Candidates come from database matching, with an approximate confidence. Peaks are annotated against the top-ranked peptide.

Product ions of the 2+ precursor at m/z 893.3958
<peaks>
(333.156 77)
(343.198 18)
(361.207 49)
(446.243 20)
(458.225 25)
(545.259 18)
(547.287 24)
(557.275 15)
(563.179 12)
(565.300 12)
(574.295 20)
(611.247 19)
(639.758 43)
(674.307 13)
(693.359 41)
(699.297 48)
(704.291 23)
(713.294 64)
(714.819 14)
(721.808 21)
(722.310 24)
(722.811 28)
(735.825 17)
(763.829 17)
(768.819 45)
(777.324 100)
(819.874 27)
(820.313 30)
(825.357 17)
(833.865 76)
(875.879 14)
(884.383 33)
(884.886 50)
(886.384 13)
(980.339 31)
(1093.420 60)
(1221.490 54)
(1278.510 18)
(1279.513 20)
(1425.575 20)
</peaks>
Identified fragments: 361.207 [y3], 565.300 [y5], 693.359 [y6], 458.225 [b4], 545.259 [b5], 820.313 [b7], 980.339 [b8], 1093.420 [b9], 1221.490 [b10], 611.247 [b10++], 1278.510 [b11], 639.758 [b11++], 1425.575 [b12], 713.294 [b12++], 777.324 [b13++], 833.865 [b14++], 343.198 [y3-H2O], 547.287 [y5-H2O], 704.291 [b12-H2O++], 768.819 [b13-NH3++], 825.357 [b14-NH3++], 884.383 [precursor-H2O++], 884.886 [precursor-NH3++], 333.156 [internal QGF], 446.243 [internal LQGF], 1279.513 [b11 isotope]
Top candidate: KEAESC[Carbamidomethyl]DC[Carbamidomethyl]LQGFQLT [0.99]
Mods: carbamidomethylation on C6 and carbamidomethylation on C8
Elemental formula: C73H116N20O28S2
Precursor mass error: +3.4 ppm

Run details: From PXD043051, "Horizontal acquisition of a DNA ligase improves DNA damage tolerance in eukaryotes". In terms of species, the sample is from Adineta vaga. Recorded for this sample: material: whole animal soluble protein extract. The peptides result from digestion with trypsin. The mass spectrometer was timsTOF Pro.